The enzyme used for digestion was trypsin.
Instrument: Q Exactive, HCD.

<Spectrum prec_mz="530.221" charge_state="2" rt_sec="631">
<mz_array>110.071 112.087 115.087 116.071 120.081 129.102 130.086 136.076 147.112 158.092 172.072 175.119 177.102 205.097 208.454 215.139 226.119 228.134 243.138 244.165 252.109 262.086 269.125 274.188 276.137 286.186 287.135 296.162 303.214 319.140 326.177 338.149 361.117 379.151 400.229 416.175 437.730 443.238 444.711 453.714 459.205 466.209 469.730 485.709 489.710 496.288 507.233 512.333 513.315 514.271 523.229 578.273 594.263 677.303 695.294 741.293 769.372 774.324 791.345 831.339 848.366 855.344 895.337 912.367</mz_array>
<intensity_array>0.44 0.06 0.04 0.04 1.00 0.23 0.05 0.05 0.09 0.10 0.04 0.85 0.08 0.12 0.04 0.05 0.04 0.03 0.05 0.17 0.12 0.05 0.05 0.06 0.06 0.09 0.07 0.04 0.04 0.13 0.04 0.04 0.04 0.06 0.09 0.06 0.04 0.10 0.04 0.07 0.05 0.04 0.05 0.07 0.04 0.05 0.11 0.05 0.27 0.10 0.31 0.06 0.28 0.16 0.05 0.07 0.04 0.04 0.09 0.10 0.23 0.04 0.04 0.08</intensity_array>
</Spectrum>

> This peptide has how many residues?
It has 9 residues.

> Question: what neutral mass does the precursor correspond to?
It comes to 1058.427 Da, via (m/z − 1.00728) × 2.

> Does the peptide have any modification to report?
Yes, report oxidation on M4 and oxidation on M8.

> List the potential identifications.
FGNM[+15.9949]SGQM[+15.9949]R [99%]

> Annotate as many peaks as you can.
112.087 = immonium R-NH3, 120.081 = immonium F, 158.092 = y1-NH3, 175.119 = y1, 177.102 = a2, 205.097 = b2, 319.140 = b3, 443.238 = y4-CH4SO, 507.233 = y4, 594.263 = y5, 677.303 = y6-CH4SO, 741.293 = y6, 791.345 = y7-CH4SO, 848.366 = y8-CH4SO, 855.344 = y7, 895.337 = y8-NH3, 912.367 = y8